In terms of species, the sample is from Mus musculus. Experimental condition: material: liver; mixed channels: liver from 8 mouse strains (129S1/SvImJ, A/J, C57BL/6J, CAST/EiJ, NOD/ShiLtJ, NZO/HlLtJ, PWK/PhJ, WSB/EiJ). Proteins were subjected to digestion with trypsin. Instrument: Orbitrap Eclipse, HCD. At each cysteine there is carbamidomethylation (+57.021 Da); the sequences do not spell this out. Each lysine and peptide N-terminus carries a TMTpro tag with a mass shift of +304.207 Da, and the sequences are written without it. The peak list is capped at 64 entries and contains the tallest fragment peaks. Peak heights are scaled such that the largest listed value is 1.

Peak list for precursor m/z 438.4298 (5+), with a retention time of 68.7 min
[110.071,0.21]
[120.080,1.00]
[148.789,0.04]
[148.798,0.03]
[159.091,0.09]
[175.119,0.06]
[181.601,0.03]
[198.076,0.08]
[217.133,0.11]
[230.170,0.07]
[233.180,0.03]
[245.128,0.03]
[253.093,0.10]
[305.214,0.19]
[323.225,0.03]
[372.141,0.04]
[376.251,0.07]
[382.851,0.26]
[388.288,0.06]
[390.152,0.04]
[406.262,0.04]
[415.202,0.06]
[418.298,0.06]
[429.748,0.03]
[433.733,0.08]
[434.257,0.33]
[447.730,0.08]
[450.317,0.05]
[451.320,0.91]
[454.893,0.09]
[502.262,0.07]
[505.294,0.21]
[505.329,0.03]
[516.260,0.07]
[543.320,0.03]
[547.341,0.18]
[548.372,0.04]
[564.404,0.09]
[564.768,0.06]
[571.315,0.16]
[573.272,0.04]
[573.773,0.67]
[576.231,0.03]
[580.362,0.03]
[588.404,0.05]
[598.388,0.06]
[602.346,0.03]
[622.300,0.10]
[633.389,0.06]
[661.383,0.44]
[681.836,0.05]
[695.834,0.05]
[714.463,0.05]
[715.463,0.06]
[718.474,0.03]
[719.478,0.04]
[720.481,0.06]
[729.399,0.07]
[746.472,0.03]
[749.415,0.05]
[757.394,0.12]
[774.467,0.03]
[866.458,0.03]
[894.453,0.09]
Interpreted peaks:
* 110.071 = immonium H
* 120.080 = immonium F
* 159.091 = immonium W
* 217.133 = internal PF-CO
* 245.128 = internal PF
* 253.093 = internal HD
* 305.214 = cleaved tag
* 382.851 = b6+++
* 390.152 = internal HHD
* 406.262 = a1
* 415.202 = b7+++
* 434.257 = b1
* 447.730 = b4++
* 451.320 = y1
* 516.260 = b5++
* 543.320 = a2
* 564.768 = b6-H2O++
* 571.315 = b2
* 573.773 = b6++
* 576.231 = internal WHHD
* 598.388 = y2
* 622.300 = b7++
* 695.834 = b8++
* 729.399 = a3
* 757.394 = b3
* 866.458 = a4
* 894.453 = b4
Best match: EHWHHDPFEAFK
P(correct): 0.99
Also possible: none
Elemental formula: C91[13C]14H144N22[15N]4O25 | Error: -1.0 ppm | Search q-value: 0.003 | Source protein: Aminoacylase-1 (Acy1, Q99JW2) | Observed mass: 2187.113 Da